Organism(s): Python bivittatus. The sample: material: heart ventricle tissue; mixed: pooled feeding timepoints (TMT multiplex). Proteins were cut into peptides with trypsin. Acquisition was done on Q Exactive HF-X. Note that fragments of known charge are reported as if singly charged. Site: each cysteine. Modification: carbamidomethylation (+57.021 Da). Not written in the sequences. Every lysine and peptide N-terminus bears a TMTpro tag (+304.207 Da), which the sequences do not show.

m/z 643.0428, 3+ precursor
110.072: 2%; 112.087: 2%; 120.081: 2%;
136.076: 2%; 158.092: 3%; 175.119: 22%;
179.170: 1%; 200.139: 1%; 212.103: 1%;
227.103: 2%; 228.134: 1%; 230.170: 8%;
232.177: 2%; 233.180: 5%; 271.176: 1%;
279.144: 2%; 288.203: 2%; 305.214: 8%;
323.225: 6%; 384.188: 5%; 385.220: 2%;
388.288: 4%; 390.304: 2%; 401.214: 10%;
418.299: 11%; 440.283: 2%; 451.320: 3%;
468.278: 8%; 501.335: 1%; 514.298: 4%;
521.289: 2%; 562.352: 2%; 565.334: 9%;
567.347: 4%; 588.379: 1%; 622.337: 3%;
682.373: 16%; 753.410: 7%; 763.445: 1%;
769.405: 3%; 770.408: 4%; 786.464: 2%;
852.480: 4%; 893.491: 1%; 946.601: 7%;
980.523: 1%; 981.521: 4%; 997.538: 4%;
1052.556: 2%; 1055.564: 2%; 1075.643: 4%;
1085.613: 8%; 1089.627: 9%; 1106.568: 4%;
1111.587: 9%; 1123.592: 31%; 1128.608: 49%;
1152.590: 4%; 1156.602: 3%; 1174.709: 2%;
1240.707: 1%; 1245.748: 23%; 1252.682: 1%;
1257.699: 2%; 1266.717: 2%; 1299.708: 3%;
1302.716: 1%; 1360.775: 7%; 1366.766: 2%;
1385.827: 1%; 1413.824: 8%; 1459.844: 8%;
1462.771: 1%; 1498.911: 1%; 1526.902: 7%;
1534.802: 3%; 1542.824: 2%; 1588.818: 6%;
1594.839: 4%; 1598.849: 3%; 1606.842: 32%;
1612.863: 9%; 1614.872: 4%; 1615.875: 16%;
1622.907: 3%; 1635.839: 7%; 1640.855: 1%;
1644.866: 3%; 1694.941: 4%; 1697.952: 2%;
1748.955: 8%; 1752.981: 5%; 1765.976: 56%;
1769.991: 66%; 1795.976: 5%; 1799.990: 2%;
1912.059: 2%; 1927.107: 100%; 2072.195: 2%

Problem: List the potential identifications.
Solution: YVDAVEKLPER (near certain, 99%)

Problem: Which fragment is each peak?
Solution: 175.119 is y(1) +R | 401.214 is y(3) +PE | 514.298 is y(4) +L | 946.601 is y(5) +K | 1075.643 is y(6) +E | 1174.709 is y(7) +V | 1245.748 is y(8) +A | 1360.775 is y(9) +D | 1459.844 is y(10) +V | 468.278 is b(1) +Y | 567.347 is b(2) +V | 682.373 is b(3) +D | 753.410 is b(4) +A | 852.480 is b(5) +V | 981.521 is b(6) +E | 1413.824 is b(7) +K | 1526.902 is b(8) +L | 158.092 is y(1)-NH3 | 384.188 is y(3)-NH3 | 440.283 is a(1) | 1385.827 is a(7) | 1498.911 is a(8) | 1927.107 is precursor | 112.087 is imm. R-NH3 | 136.076 is imm. Y | 305.214 is intact tag